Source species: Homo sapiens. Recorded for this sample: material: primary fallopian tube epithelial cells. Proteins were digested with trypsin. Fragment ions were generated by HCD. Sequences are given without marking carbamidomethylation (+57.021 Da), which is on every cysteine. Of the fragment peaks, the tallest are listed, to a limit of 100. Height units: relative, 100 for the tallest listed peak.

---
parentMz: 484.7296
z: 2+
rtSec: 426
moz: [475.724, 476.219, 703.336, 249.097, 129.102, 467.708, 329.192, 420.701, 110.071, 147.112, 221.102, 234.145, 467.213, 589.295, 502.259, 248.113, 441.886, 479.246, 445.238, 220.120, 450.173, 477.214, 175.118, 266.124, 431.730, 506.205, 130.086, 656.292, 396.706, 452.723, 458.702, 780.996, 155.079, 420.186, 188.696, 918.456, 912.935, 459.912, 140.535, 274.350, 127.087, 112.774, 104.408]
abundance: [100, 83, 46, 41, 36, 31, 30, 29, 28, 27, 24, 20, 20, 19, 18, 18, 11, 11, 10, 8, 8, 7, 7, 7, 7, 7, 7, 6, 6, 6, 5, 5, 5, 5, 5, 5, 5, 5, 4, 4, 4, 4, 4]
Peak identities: y1 at 147.112, y2 at 234.145, y4 at 445.238, y5 at 502.259, y6 at 589.295, y7 at 703.336, y8++ at 420.701, b2 at 266.124, y1-H2O at 129.102, y1-NH3 at 130.086, b2-H2O at 248.113, b2-NH3 at 249.097, b4-NH3 at 450.173, b5-H2O at 506.205, prec-H2O++ at 475.724, prec-NH3++ at 476.219, internal GP-CO at 127.087, internal GP at 155.079, Imm-H at 110.071
Sequences that fit:
  QHNSGPNSK [99%]
Modified residues: none
Elemental formula: C38H61N15O15
Theoretical neutral mass: 967.4472 Da
Precursor mass error: -2.6 ppm
Intensity explained: 70%
From protein: Succinate--CoA ligase [ADP/GDP-forming] subunit alpha, mitochondrial (SUCLG1, P53597)
Measured neutral mass: 967.445 Da
Residues whose order the peaks leave open: P6-N7